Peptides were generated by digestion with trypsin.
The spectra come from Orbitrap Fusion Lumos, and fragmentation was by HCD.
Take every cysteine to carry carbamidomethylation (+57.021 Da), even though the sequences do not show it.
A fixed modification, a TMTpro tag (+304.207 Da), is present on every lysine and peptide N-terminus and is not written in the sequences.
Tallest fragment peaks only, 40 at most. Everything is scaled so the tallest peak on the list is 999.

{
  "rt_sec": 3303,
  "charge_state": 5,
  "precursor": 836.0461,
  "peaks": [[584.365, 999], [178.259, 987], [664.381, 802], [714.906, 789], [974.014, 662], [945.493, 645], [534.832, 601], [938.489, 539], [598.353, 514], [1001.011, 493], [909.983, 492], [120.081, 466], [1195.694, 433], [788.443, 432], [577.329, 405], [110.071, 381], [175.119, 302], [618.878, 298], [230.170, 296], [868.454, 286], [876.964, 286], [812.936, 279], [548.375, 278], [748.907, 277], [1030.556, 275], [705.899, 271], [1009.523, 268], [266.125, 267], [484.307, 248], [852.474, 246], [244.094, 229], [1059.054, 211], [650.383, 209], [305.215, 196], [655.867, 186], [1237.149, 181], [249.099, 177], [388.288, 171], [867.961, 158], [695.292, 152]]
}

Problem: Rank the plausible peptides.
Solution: KTETVCTFQDGALVQHQQWDGKESTITR (confident, 99%)

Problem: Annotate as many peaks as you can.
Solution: 110.071 -> immonium H; 120.081 -> immonium F; 175.119 -> y(1); 244.094 -> int QD; 266.125 -> int QH; 305.215 -> tag ion; 484.307 -> b(3)(2+); 534.832 -> b(4)(2+); 577.329 -> y(5); 584.365 -> b(5)(2+); 598.353 -> y(8)(2+); 655.867 -> y(9)(2+); 664.381 -> b(6)(2+); 705.899 -> b(7)-18(2+); 714.906 -> b(7)(2+); 748.907 -> y(10)(2+); 788.443 -> b(8)(2+); 812.936 -> y(11)(2+); 852.474 -> b(9)(2+); 867.961 -> y(12)-18(2+); 868.454 -> y(12)-17(2+); 876.964 -> y(12)(2+); 909.983 -> b(10)(2+); 938.489 -> b(11)(2+); 945.493 -> y(13)(2+); 974.014 -> b(12)(2+); 1001.011 -> y(14)-17(2+); 1009.523 -> y(14)(2+); 1030.556 -> b(13)(2+); 1059.054 -> y(15)(2+); 1195.694 -> y(8); 1237.149 -> y(19)(2+)

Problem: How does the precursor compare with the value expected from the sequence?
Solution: Theory gives m/z 836.0451; the error is then +1.2 ppm.

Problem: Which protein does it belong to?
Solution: Fatty acid-binding protein 5 (Fabp5, Q05816), residues 82 to 109.